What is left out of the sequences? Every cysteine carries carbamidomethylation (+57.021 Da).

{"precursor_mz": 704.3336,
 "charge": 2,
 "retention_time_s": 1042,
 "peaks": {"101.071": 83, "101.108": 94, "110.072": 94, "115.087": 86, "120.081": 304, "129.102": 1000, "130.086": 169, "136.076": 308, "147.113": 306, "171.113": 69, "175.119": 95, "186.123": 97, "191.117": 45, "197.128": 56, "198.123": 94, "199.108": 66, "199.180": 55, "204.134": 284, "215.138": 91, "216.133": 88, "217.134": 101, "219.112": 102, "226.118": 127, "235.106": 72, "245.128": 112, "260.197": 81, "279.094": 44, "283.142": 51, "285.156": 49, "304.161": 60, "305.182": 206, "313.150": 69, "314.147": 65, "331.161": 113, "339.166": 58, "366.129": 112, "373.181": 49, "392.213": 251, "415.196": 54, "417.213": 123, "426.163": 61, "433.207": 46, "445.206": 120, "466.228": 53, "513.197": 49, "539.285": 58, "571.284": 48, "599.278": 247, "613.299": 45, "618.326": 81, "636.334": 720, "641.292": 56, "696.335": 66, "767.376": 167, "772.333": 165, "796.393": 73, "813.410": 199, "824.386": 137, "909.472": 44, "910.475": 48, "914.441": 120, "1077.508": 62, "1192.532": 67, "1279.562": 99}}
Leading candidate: KSDYFMPFSTGK
Estimated confidence: almost certain, 99%
Modifications: none | Precursor error: -1.0 ppm | Share of listed intensity explained: 69% | Order taken from the database: none
Explained peaks: 147.113 y1 +K | 204.134 y2 +G | 305.182 y3 +T | 392.213 y4 +S | 539.285 y5 +F | 636.334 y6 +P | 767.376 y7 +M | 914.441 y8 +F | 1077.508 y9 +Y | 1192.532 y10 +D | 1279.562 y11 +S | 216.133 b2 +KS | 331.161 b3 +D | 641.292 b5 +YF | 772.333 b6 +M | 129.102 y1-H2O | 130.086 y1-NH3 | 186.123 y2-H2O | 618.326 y6-H2O | 198.123 b2-H2O | 199.108 b2-NH3 | 313.150 b3-H2O | 101.108 a1 | 613.299 a5 | 217.134 internal-PF-CO | 235.106 internal-FS | 245.128 internal-PF | 366.129 internal-SDY | 426.163 internal-DYF | 433.207 internal-PFST | 513.197 internal-SDYF | 120.081 imm. F | 136.076 imm. Y

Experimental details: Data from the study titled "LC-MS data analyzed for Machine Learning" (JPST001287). The biological material was derived from Mus musculus. Recorded for this sample: strain: C57BL/6; material: liver; health: healthy adult male; extract: tryptic and Lys-C peptides. The protease here was trypsin. Instrument | Q Exactive.